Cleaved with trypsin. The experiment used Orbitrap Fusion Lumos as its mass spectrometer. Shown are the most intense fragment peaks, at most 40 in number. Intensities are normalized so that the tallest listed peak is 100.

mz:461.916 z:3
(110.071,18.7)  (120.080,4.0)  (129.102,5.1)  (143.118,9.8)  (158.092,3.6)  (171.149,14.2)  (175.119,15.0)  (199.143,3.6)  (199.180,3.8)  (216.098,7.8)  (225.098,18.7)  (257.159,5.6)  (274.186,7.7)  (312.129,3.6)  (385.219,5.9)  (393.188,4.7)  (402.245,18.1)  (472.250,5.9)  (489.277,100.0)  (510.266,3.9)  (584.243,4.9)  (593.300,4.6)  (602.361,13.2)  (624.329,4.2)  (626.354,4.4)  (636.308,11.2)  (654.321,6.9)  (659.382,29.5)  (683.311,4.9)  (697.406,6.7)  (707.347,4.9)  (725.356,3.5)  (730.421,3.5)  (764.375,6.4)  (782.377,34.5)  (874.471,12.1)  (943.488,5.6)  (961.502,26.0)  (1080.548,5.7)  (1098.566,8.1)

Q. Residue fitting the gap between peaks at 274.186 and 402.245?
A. With a residue mass of 128.059, glutamine (Q) matches the gap of 128.059.

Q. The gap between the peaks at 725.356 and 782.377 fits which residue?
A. Observed 57.021, residue mass 57.021, matched to glycine (G).

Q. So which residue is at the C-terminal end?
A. Arginine, written R.

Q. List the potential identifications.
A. {"VVSHSGSAGLSQVR": 0.99}

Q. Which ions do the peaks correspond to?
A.
m/z 110.071: Imm-H
m/z 158.092: y1-NH3
m/z 171.149: a2
m/z 175.119: y1
m/z 199.143: b2
m/z 216.098: internal-SQ
m/z 225.098: internal-SH
m/z 257.159: y2-NH3
m/z 274.186: y2
m/z 312.129: internal-SHS
m/z 385.219: y3-NH3
m/z 402.245: y3
m/z 472.250: y4-NH3
m/z 489.277: y4
m/z 510.266: b5
m/z 593.300: y12^2
m/z 602.361: y5
m/z 636.308: b7-H2O
m/z 654.321: b7
m/z 659.382: y6
m/z 707.347: b8-H2O
m/z 725.356: b8
m/z 730.421: y7
m/z 782.377: b9
m/z 874.471: y9
m/z 943.488: y10-H2O
m/z 961.502: y10
m/z 1080.548: y11-H2O
m/z 1098.566: y11

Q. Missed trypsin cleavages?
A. Zero.

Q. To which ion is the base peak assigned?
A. m/z: 489.277 | Ion: y4 | Description: the last 4 residues (SQVR), charge 1+

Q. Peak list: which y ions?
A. y1, y2, y3, y4, y5, y6, y7, y9, y10, y11 and y12.

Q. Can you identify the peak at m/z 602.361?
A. The m/z 602.361 peak is y5, meaning the last 5 residues (LSQVR), charge 1+.